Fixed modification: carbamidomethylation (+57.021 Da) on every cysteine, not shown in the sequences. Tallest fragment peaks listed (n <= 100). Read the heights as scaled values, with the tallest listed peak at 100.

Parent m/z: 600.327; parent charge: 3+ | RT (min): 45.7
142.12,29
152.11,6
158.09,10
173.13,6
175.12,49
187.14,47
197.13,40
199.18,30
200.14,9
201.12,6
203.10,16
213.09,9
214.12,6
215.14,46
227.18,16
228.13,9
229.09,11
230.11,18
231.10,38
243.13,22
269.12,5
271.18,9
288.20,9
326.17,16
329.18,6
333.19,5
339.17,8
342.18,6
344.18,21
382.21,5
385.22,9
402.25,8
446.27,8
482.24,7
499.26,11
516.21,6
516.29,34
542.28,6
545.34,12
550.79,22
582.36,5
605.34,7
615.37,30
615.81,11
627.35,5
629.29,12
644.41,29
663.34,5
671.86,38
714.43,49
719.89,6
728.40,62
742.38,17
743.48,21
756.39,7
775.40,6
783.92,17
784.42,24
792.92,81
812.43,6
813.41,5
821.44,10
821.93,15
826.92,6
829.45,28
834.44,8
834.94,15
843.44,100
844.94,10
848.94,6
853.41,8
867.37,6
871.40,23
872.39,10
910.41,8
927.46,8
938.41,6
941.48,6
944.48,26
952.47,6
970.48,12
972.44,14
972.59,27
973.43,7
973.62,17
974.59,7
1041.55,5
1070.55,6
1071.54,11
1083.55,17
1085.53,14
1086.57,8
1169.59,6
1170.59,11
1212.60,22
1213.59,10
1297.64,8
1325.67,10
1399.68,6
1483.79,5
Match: ITELLERDDVVNNLR
Estimated confidence: confident, 99%
PTMs: none | Chemical formula: C76H131N23O27 | Monoisotopic mass: 1797.9585 Da | Share of listed intensity explained: 65% | Bonds covered: 12 of 14 | From protein: Eukaryotic translation initiation factor 3 subunit E (INT6, A0A175VPK1) | Location: 114-128 | Protein's organism: Madurella mycetomatis | Neutral mass: 1797.959 Da | Residues whose order the peaks leave open: L5-E6
Peak labels:
175.12 → y(1)
288.20 → y(2)
402.25 → y(3)
516.29 → y(4)
714.43 → y(6)
829.45 → y(7)
944.48 → y(8)
550.79 → y(9)^2
671.86 → y(11)^2
728.40 → y(12)^2
792.92 → y(13)^2
843.44 → y(14)^2
215.14 → b(2)
344.18 → b(3)
756.39 → b(13)^2
158.09 → y(1)-NH3
271.18 → y(2)-NH3
385.22 → y(3)-NH3
499.26 → y(4)-NH3
812.43 → y(7)-NH3
927.46 → y(8)-NH3
1083.55 → y(9)-NH3
542.28 → y(9)-NH3^2
1212.60 → y(10)-NH3
1325.67 → y(11)-NH3
663.34 → y(11)-NH3^2
719.89 → y(12)-NH3^2
783.92 → y(13)-H2O^2
834.44 → y(14)-H2O^2
197.13 → b(2)-H2O
326.17 → b(3)-H2O
187.14 → a(2)
199.18 → internal LL-CO
200.14 → internal NL-CO
203.10 → internal TE-CO
213.09 → internal TE-H2O
214.12 → internal VN
227.18 → internal LL
228.13 → internal NL
229.09 → internal NN
231.10 → internal TE
243.13 → internal EL
342.18 → internal NNL
516.21 → internal ERDD
784.42 → y(13)-H2O^2 isotope
834.94 → y(14)-H2O^2 isotope

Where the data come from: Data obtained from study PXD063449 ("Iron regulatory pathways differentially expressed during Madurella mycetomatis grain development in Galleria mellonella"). The material is from Madurella mycetomatis. Madurella mycetomatis grain formation was studied in a Galleria mellonella larval infection model by transcriptomics. Conditions of this sample: strain: MM55; material: mycelia; treatment: iron limitation; time: 7 days; medium: iron-deplete yeast nitrogen base with glucose and glutamine, pH 6.5; extract: SDS lysate, FASP tryptic digest. Proteins were digested with trypsin. The spectra come from Q Exactive, and fragmentation was by HCD.